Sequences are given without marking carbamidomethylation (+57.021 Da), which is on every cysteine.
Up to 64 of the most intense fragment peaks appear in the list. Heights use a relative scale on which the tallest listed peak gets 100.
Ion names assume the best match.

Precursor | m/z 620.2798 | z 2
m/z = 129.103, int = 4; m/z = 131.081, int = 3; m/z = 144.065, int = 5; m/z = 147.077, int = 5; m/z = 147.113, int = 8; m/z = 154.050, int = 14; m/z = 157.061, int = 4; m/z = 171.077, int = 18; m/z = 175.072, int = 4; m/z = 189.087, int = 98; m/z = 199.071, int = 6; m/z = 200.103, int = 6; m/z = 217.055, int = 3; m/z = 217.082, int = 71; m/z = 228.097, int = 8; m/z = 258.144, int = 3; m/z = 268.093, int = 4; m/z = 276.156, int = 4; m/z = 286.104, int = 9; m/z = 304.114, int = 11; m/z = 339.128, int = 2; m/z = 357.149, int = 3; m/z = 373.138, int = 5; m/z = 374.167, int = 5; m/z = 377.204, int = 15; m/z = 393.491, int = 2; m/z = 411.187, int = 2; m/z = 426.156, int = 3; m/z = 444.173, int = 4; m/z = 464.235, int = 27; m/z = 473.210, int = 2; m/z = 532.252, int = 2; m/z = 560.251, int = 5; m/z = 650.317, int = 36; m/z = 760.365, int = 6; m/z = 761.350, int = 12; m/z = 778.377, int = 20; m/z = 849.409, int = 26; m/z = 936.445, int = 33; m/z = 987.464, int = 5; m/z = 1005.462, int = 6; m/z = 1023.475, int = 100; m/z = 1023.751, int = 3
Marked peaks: [(129.103, "y1-H2O"), (147.077, "internal SS-CO"), (147.113, "y1"), (157.061, "internal SS-H2O"), (175.072, "internal SS"), (189.087, "a2"), (199.071, "b2-H2O"), (200.103, "internal AQ"), (217.082, "b2"), (258.144, "y2-H2O"), (276.156, "y2"), (286.104, "b3-H2O"), (304.114, "b3"), (373.138, "b4-H2O"), (374.167, "internal SSAQ"), (377.204, "y3"), (444.173, "b5-H2O"), (464.235, "y4"), (650.317, "y5"), (760.365, "y6-H2O"), (761.350, "y6-NH3"), (778.377, "y6"), (849.409, "y7"), (936.445, "y8"), (1005.462, "y9-H2O"), (1023.475, "y9")]
What it could be:
1) SESSAQWSTEK, almost certain
PTMs: none; Precursor error: +2.9 ppm; Intensity explained: 86%; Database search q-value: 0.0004; Protein: Secreted protein (BV898_18538, A0A9X6NH37); Observed mass: 1238.545 Da; Order taken from the database: S1-E2

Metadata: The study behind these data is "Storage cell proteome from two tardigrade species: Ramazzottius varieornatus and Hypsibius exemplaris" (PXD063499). Species listed for the study: Ramazzottius varieornatus and Hypsibius exemplaris. Storage cells from 100 starved adults per replicate isolated in HBSS, filtered (35 µm), processed with iST kit (lysis, trypsin digestion); nanoLC C18 120 min gradient, Orbitrap Exploris 480 with FAIMS (CV -45/-60), DDA HCD. Sample conditions: material: storage cells; treatment: starved 48 h. Peptides were generated by digestion with trypsin. Fragmentation: HCD; instrument: Orbitrap Exploris 480.